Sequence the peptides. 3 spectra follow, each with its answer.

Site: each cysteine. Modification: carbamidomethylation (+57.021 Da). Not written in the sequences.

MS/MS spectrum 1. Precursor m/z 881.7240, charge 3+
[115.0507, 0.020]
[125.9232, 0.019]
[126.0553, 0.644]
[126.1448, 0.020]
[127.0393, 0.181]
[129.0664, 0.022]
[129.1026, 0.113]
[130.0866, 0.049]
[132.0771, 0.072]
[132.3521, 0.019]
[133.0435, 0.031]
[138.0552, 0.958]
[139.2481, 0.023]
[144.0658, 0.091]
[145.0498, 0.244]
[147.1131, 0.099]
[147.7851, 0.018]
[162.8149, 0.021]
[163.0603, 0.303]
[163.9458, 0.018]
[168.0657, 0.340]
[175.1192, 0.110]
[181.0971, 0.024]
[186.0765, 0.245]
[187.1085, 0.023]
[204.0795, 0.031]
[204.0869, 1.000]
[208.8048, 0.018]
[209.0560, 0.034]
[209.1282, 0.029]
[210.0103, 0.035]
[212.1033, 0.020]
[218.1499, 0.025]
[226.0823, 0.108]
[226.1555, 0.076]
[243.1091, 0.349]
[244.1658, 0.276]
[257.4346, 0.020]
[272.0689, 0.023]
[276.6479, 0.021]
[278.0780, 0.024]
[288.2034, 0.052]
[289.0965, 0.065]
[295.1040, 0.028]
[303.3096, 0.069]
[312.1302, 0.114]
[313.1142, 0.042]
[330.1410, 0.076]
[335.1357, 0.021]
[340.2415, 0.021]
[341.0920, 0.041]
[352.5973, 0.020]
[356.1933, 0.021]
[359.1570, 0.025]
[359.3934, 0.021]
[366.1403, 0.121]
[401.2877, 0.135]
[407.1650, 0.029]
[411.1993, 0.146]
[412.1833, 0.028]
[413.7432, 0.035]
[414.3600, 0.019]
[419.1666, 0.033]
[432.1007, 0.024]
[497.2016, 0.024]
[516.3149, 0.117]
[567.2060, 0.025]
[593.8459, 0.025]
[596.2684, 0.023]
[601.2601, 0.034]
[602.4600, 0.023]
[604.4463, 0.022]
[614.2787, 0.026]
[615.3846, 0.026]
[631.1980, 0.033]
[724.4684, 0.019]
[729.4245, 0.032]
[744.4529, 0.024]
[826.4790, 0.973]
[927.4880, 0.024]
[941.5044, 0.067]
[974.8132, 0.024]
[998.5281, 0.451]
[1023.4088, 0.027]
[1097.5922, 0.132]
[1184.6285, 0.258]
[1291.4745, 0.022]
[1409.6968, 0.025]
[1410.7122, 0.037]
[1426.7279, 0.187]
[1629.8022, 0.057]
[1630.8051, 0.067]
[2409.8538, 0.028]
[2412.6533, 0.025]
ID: N(+1216.42)QSVGDPNVDLIR (probable, 90%)
Mass error: +2.3 ppm | Intensity explained: 65%
Marked peaks: 175.1192 y1+, 288.2034 y2+, 401.2877 y3+, 516.3149 y4+, 615.3846 y5+, 729.4245 y6+, 826.4790 y7+, 413.7432 y7++, 941.5044 y8+, 998.5281 y9+, 1097.5922 y10+, 1184.6285 y11+, 243.1091 b2+, 330.1410 b3+, 601.2601 b6+, 226.0823 b2-NH3+, 312.1302 b3-H2O+, 313.1142 b3-NH3+, 411.1993 b4-H2O+, 412.1833 b4-NH3+, 138.0552 ox HexNAc fragment, 144.0658 ox HexNAc fragment, 168.0657 ox HexNAc-2H2O, 186.0765 ox HexNAc-H2O, 204.0869 ox HexNAc, 366.1403 ox HexHexNAc, 1426.7279 Y0+, 1629.8022 Y1+, 187.1085 int(SV), 212.1033 int(PN), 359.1570 int(SVGD), 1630.8051 Y1+ isotope

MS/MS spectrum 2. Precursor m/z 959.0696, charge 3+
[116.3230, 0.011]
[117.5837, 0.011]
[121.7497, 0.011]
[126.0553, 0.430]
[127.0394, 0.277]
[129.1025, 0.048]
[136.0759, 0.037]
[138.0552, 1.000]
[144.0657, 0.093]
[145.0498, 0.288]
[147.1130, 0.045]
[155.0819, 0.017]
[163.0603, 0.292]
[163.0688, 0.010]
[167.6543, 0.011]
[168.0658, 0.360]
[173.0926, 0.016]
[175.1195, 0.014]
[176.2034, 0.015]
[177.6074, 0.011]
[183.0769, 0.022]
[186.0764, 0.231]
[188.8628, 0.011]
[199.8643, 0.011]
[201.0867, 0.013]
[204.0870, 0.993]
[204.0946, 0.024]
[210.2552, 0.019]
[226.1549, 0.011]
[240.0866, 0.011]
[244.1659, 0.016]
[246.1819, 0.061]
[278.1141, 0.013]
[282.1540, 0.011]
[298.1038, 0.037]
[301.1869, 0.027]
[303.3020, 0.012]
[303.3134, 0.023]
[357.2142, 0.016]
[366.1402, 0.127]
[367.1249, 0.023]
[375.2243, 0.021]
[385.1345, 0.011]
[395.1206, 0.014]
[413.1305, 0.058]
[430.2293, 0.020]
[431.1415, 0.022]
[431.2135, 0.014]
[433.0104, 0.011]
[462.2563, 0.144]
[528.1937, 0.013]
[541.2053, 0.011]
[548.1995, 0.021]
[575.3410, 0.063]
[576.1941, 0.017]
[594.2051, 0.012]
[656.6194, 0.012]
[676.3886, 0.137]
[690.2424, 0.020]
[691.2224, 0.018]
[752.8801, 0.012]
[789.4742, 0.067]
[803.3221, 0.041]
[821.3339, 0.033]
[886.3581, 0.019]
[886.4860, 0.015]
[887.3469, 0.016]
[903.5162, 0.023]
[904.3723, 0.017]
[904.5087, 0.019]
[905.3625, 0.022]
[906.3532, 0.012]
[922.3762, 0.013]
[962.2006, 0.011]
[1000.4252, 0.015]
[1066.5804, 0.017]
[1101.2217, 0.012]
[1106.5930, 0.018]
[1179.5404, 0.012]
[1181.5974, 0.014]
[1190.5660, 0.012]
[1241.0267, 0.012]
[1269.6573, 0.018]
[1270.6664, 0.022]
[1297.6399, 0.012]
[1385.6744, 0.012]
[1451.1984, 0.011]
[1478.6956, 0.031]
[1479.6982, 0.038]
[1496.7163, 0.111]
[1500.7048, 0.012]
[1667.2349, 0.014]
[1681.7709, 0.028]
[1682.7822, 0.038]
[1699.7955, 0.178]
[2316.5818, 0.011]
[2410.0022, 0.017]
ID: EADDYN(+1378.48)LTISEVK (probable, 90%)
Mass error: +2.5 ppm | Intensity explained: 66%
Marked peaks: 147.1130 y1+, 246.1819 y2+, 375.2243 y3+, 462.2563 y4+, 575.3410 y5+, 676.3886 y6+, 789.4742 y7+, 903.5162 y8+, 1066.5804 y9+, 1181.5974 y10+, 201.0867 b2+, 431.1415 b4+, 594.2051 b5+, 821.3339 b7+, 922.3762 b8+, 129.1025 y1-H2O+, 357.2142 y3-H2O+, 886.4860 y8-NH3+, 183.0769 b2-H2O+, 298.1038 b3-H2O+, 413.1305 b4-H2O+, 576.1941 b5-H2O+, 690.2424 b6-H2O+, 691.2224 b6-NH3+, 803.3221 b7-H2O+, 904.3723 b8-H2O+, 173.0926 a2+, 138.0552 ox HexNAc fragment, 144.0657 ox HexNAc fragment, 168.0658 ox HexNAc-2H2O, 186.0764 ox HexNAc-H2O, 204.0870 ox HexNAc, 366.1402 ox HexHexNAc, 528.1937 ox Hex2HexNAc, 1496.7163 Y0+, 1699.7955 Y1+, 278.1141 int(YN), 431.2135 int(TISE), 136.0759 immonium Y

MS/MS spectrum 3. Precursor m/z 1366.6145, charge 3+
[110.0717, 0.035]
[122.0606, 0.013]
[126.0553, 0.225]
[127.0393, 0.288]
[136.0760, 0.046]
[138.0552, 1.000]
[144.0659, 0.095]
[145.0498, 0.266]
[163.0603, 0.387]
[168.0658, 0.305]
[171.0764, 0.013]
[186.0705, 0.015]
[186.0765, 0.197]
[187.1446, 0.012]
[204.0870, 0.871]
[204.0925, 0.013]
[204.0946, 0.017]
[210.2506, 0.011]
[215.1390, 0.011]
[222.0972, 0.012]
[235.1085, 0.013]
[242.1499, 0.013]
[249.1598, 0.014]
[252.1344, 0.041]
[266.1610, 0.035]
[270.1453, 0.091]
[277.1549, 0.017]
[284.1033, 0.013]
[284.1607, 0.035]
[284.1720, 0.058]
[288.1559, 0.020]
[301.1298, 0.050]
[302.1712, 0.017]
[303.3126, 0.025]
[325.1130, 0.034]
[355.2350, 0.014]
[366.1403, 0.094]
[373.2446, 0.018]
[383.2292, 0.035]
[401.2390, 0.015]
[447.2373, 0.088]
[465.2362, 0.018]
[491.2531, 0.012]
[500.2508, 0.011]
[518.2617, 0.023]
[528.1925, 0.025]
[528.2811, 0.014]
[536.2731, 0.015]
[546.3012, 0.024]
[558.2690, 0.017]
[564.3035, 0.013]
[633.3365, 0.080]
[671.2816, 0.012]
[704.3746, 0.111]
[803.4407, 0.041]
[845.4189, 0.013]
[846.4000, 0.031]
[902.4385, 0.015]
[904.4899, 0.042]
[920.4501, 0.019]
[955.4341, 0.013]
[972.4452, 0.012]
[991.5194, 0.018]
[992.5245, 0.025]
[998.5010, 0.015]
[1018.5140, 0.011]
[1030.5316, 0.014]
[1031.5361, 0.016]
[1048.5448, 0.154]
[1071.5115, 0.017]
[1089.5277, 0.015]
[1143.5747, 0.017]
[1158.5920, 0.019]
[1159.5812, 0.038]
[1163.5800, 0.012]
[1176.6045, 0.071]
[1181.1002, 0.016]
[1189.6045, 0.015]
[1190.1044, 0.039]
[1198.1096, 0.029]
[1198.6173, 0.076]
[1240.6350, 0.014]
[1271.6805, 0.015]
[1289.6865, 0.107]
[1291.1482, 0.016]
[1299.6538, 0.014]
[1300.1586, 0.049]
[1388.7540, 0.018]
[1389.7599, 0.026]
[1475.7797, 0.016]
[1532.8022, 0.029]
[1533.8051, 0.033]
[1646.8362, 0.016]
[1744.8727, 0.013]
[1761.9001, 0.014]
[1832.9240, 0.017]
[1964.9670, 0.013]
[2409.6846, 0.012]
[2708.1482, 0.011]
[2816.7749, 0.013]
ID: VSTLYANN(+1702.58)GSVLQGSTVASVYHK (probable, 90%)
Mass error: +5.5 ppm | Intensity explained: 70%
Marked peaks: 284.1720 y2+, 447.2373 y3+, 546.3012 y4+, 633.3365 y5+, 704.3746 y6+, 803.4407 y7+, 904.4899 y8+, 991.5194 y9+, 1048.5448 y10+, 1176.6045 y11+, 1289.6865 y12+, 1388.7540 y13+, 1475.7797 y14+, 1532.8022 y15+, 1646.8362 y16+, 288.1559 b3+, 401.2390 b4+, 564.3035 b5+, 920.4501 b9+, 266.1610 y2-H2O+, 1030.5316 y10-H2O+, 1158.5920 y11-H2O+, 1159.5812 y11-NH3+, 1271.6805 y12-H2O+, 270.1453 b3-H2O+, 383.2292 b4-H2O+, 845.4189 b8-H2O+, 846.4000 b8-NH3+, 902.4385 b9-H2O+, 1089.5277 b11-NH3+, 1744.8727 b18-H2O+, 373.2446 a4+, 138.0552 ox HexNAc fragment, 144.0659 ox HexNAc fragment, 168.0658 ox HexNAc-2H2O, 186.0765 ox HexNAc-H2O, 204.0870 ox HexNAc, 366.1403 ox HexHexNAc, 528.1925 ox Hex2HexNAc, 1198.1096 Y0++, 1299.6538 Y1++, 187.1446 int(TL-CO), 215.1390 int(TL), 235.1085 int(YA), 242.1499 int(LQ), 249.1598 int(LY-CO), 277.1549 int(LY), 284.1607 int(STL-H2O), 301.1298 int(YH), 302.1712 int(STL), 465.2362 int(STLY), 110.0717 immonium H, 136.0760 immonium Y, 1031.5361 y10-H2O+ isotope, 1198.6173 Y0++ isotope, 1389.7599 y13+ isotope, 1533.8051 y15+ isotope

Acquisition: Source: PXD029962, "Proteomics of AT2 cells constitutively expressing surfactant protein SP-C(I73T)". Origin (species): Mus musculus. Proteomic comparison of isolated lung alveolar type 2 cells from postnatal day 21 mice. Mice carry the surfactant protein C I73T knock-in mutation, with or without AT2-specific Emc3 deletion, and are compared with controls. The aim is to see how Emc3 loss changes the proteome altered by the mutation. Recorded for this sample: strain: C57BL/6J; material: isolated lung alveolar type 2 cells; genotype: Sftpc I73T knock-in with Emc3 deletion in AT2 cells (I73T/CreERT;Emc3 flox/flox). Protein cleavage by trypsin. Setup: Q Exactive HF, HCD.